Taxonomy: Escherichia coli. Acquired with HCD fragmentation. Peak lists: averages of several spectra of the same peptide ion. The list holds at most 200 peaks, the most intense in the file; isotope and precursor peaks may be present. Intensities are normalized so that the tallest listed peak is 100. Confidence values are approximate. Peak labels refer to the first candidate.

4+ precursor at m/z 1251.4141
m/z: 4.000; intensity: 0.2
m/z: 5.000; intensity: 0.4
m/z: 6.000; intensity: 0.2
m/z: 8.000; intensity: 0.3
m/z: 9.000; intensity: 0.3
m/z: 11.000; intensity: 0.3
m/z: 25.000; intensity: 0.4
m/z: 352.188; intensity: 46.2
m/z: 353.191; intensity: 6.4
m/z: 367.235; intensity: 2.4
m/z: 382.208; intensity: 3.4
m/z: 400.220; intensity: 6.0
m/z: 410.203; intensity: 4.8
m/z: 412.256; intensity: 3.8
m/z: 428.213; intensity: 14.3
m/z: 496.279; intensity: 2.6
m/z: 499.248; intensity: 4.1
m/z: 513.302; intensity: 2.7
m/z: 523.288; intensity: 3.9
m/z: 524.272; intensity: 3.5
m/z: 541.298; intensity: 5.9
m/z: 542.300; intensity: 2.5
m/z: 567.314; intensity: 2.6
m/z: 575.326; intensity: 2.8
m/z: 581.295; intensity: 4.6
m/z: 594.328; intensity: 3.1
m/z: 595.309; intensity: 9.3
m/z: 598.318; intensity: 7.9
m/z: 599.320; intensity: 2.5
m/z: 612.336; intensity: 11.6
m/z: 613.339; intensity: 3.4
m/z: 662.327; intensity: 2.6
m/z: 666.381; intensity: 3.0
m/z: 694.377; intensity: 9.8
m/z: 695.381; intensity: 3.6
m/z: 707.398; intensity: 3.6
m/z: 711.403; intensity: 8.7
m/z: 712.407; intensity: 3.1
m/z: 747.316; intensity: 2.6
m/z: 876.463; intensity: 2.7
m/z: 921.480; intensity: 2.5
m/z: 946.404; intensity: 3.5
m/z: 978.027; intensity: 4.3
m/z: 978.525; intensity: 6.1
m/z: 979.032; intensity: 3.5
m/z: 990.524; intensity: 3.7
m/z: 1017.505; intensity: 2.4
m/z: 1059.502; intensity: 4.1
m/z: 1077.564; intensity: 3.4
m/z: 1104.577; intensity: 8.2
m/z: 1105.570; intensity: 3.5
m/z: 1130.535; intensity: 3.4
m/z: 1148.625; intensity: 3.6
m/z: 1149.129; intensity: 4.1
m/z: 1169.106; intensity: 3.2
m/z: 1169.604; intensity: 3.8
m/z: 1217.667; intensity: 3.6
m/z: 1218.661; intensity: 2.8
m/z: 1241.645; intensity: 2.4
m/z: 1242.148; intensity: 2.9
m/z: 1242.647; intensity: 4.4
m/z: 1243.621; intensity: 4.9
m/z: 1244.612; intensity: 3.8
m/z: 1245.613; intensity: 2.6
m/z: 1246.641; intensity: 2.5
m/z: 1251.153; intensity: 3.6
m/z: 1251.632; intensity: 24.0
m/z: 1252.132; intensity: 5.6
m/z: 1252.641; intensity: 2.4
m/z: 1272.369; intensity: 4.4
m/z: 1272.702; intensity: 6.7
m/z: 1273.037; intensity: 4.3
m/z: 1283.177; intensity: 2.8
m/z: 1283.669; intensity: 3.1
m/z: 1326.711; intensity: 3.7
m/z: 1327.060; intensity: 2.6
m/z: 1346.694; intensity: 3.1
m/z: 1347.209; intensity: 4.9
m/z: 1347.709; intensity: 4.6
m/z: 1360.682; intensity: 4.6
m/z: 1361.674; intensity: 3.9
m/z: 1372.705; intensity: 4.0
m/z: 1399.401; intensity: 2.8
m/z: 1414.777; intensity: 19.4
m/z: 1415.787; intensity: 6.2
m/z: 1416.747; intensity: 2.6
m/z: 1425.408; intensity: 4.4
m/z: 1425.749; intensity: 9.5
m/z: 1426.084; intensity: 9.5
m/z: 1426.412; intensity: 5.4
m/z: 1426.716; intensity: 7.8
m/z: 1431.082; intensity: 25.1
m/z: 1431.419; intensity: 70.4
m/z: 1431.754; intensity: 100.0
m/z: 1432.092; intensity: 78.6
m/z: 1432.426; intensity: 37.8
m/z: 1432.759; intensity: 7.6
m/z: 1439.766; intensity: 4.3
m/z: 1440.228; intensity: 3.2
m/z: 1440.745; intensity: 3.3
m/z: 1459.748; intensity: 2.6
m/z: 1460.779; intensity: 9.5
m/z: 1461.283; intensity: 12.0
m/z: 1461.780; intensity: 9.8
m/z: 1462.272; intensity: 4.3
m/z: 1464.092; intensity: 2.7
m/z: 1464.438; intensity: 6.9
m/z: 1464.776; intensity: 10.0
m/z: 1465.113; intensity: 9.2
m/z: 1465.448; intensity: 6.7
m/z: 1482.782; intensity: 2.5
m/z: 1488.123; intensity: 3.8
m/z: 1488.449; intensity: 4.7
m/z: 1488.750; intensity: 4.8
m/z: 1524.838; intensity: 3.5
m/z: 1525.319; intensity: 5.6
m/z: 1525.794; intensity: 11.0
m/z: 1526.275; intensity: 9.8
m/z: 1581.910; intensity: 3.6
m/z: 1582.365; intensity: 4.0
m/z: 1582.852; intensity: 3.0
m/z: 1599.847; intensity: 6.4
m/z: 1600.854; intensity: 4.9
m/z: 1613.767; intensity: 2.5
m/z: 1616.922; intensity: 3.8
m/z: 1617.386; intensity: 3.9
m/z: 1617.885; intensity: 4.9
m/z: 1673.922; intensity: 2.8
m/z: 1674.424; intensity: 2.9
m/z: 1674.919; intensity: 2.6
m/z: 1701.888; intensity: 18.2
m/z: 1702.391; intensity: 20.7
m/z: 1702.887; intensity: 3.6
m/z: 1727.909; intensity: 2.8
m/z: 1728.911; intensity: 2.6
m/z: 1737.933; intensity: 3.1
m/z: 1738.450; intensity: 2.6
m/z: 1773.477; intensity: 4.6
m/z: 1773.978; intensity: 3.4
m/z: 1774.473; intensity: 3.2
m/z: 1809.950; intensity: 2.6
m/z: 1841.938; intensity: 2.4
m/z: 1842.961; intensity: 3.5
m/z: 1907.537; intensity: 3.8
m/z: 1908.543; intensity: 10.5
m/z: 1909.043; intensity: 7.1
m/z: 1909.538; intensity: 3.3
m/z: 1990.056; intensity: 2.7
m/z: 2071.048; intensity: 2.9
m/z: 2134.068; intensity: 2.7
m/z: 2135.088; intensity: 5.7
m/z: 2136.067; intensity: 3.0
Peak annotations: [(575.326, "y_6"), (990.524, "y_11"), (1104.577, "y_12"), (1217.667, "y_13"), (707.398, "y_15^2"), (1599.847, "y_16"), (1727.909, "y_17"), (1842.961, "y_18"), (978.525, "y_19^2"), (2071.048, "y_20"), (1525.319, "y_29^2"), (1617.386, "y_31^2"), (1673.922, "y_32^2"), (1737.933, "y_33^2"), (1773.477, "y_34^2"), (1272.369, "y_37^3"), (1326.711, "y_38^3"), (1488.123, "y_43^3"), (1525.794, "y_44^3"), (428.213, "b_4"), (541.298, "b_5"), (612.336, "b_6"), (711.403, "b_7"), (410.203, "b_4-H2O"), (523.288, "b_5-H2O"), (524.272, "b_5-NH3"), (594.328, "b_6-H2O"), (595.309, "b_6-NH3"), (694.377, "b_7-NH3"), (400.220, "a_4"), (513.302, "a_5"), (412.256, "internal ANLI"), (542.300, "b_5 isotope"), (613.339, "b_6 isotope"), (695.381, "b_7-NH3 isotope"), (712.407, "b_7 isotope"), (979.032, "y_19^2 isotope"), (1105.570, "y_12 isotope"), (1218.661, "y_13 isotope"), (1272.702, "y_37^3 isotope"), (1273.037, "y_37^3 2nd isotope"), (1327.060, "y_38^3 isotope"), (1488.449, "y_43^3 isotope"), (1600.854, "y_16 isotope"), (1617.885, "y_31^2 isotope"), (1674.424, "y_32^2 isotope"), (1674.919, "y_32^2 2nd isotope"), (1728.911, "y_17 isotope"), (1738.450, "y_33^2 isotope"), (1773.978, "y_34^2 isotope"), (1774.473, "y_34^2 2nd isotope")]
Proposed sequence: EANLIAVPGC[+57.0215]YPTAAQLALKPLIDADLLDLN[+0.9840]QWPVINATSGVSGAGRK
P(correct): 0.85
PTMs: carbamidomethylation on C10 and deamidation on N31
Molecular formula: C223H361N59O69S
Monoisotopic mass: 5001.6274 Da
Intensity explained: 23%
Bond coverage: 21 of 47
Protein: N-acetyl-gamma-glutamyl-phosphate reductase (argC, P11446)
Order not fixed by the main ion series: E1-L4, P8-C10, P12-A14, A18-L19, K20-L28, P34-V35, A38-V42, S43-K48